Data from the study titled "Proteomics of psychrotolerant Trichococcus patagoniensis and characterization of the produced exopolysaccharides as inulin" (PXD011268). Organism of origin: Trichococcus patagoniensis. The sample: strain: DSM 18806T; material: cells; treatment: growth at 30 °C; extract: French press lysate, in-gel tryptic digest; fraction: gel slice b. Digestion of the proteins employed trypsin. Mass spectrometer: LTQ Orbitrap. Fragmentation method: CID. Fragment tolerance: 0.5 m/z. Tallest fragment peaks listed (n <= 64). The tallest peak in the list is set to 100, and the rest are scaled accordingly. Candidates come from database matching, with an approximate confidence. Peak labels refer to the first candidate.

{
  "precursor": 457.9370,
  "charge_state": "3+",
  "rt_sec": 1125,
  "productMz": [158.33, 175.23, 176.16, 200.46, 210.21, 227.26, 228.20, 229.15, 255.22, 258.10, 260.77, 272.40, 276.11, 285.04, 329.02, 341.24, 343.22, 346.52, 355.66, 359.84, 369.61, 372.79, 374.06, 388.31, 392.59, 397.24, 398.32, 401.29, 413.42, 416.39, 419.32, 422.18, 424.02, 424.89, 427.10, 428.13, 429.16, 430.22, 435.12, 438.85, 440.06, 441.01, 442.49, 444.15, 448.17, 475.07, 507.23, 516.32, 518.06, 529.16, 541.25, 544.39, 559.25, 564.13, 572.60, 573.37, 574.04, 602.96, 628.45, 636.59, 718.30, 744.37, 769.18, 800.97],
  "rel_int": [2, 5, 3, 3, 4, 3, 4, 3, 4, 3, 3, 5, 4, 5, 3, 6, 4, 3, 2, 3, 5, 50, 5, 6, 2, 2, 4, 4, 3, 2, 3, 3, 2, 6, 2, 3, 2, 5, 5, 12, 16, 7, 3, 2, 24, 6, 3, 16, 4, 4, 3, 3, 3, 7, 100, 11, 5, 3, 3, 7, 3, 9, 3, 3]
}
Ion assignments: 175.23: y1, 228.20: b2, 341.24: b3, 516.32: y9++, 572.60: y10++, 718.30: y6
Potential peptides: {"VKILSIDKENGR": "99%"}
PTMs: none | Formula: C59H106N18O19 | Monoisotopic mass: 1370.7882 Da | Error: +0.7 ppm | Share of listed intensity explained: 30% | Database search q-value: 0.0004 | Organism: Trichococcus patagoniensis